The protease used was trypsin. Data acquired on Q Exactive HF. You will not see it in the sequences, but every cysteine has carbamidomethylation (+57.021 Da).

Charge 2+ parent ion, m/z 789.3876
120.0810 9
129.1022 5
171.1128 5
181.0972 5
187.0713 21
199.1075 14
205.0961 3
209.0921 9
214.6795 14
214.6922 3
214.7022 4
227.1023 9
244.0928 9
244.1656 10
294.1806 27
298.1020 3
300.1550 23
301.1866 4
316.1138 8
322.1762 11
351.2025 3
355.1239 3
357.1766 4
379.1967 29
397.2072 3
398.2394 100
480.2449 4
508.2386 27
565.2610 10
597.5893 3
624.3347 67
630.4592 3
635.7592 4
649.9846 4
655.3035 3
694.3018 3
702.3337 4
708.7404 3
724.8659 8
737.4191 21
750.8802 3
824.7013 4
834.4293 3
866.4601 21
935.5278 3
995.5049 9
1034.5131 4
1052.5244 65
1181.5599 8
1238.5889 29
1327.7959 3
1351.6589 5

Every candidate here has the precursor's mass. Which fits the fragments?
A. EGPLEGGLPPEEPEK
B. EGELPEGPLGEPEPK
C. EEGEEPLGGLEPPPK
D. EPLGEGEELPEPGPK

Best fit: D
b and y ion matches: 6 for A, 7 for B, 4 for C and 13 for D.

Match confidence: very strong, 99%
Identified fragments: y1-H2O 129.1022; int(LG) 171.1128; int(GE) 187.0713; a2 199.1075; b2-H2O 209.0921; b2 227.1023; int(GEG) 244.0928; y2 244.1656; int(EGE-H2O) 298.1020; int(LGE) 300.1550; y3 301.1866; int(EGE) 316.1138; b3-H2O 322.1762; int(LGEG) 357.1766; b4-H2O 379.1967; b4 397.2072; y4 398.2394; b5-H2O 508.2386; b6-H2O 565.2610; y6 624.3347; b7-H2O 694.3018; y14^2+ 724.8659; y7 737.4191; y8 866.4601; y9 995.5049; y10-H2O 1034.5131; y10 1052.5244; y11 1181.5599; y12 1238.5889